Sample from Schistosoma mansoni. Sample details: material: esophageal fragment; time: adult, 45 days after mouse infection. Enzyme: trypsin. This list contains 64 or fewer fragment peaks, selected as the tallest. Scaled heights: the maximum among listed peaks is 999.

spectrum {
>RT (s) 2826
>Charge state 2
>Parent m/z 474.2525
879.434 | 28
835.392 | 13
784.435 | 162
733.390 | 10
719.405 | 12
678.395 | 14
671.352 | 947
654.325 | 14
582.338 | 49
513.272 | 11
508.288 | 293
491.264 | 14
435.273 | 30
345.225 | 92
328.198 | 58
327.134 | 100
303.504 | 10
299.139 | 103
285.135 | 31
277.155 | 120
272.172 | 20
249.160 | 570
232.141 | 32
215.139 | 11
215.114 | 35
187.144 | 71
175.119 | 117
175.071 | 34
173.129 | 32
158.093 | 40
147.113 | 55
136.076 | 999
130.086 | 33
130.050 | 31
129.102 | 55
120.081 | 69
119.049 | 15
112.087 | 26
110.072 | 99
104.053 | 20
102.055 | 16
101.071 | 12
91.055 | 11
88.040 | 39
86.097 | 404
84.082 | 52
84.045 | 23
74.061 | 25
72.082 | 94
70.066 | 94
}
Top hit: YLYYLGR (99%)
PTMs: none
Elemental formula: C47H66N10O11
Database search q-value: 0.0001
Source protein: 26S proteasome regulatory subunit RPN3 (G4LV41)
Organism: Schistosoma mansoni
Neutral mass: 946.490 Da
Order not fixed by the main ion series: none
Peak identities: imm L/I 86.097; imm R-NH3 112.087; imm Y 136.076; y1-NH3 158.093; y1 175.119; y2-NH3 215.114; y2 232.141; a2 249.160; b2 277.155; internal-YY-CO 299.139; internal-YY 327.134; y3-NH3 328.198; y3 345.225; y4-NH3 491.264; y4 508.288; y5-NH3 654.325; y5 671.352; y6 784.435